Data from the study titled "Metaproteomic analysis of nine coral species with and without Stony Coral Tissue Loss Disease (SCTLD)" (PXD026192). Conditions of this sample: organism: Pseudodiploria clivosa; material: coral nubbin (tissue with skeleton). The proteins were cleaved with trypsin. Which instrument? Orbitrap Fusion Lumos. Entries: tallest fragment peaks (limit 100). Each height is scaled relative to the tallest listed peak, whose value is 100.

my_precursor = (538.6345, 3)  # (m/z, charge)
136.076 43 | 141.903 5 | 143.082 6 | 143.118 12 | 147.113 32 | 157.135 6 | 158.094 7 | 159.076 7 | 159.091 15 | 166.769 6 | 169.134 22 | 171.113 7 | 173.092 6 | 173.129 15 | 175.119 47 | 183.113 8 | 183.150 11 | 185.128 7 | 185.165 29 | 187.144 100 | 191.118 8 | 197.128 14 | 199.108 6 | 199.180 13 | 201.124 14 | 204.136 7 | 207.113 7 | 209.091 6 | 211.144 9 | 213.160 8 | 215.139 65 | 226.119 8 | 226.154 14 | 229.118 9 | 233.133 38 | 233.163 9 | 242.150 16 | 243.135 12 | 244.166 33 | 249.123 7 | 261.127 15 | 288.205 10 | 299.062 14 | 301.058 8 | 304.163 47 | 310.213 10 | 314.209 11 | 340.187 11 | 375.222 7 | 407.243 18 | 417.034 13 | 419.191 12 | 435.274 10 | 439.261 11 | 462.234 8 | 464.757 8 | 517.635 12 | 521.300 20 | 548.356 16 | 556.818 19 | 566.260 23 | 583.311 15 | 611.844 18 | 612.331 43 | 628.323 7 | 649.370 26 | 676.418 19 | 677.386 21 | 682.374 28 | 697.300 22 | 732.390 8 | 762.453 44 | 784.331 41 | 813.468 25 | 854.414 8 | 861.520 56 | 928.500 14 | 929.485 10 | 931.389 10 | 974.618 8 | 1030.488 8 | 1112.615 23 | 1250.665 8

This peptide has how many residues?
13 residues long.

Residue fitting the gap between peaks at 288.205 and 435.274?
The residue matching the gap of 147.069 is phenylalanine (F), residue mass 147.068.

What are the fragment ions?
175.119: y1 +R; 288.205: y2 +I; 435.274: y3 +F; 548.356: y4 +L; 676.418: y5 +Q; 813.468: y6 +H; 407.243: y6^2+; 928.500: y7 +N[Deamidated]; 464.757: y7^2+; 521.300: y8^2+ +L; 1112.615: y9 +A; 556.818: y9^2+; 677.386: y11^2+ +IQ; 261.127: b2 +M[Oxidation]L; 158.094: y1-NH3; 612.331: y10-NH3^2+; 197.128: b2-CH4SO; 310.213: b3-CH4SO; 233.133: a2

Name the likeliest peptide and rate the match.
{"M[Oxidation]LIQALN[Deamidated]HQLFIR": "secure, 99%"}

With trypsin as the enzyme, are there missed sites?
Count: 0.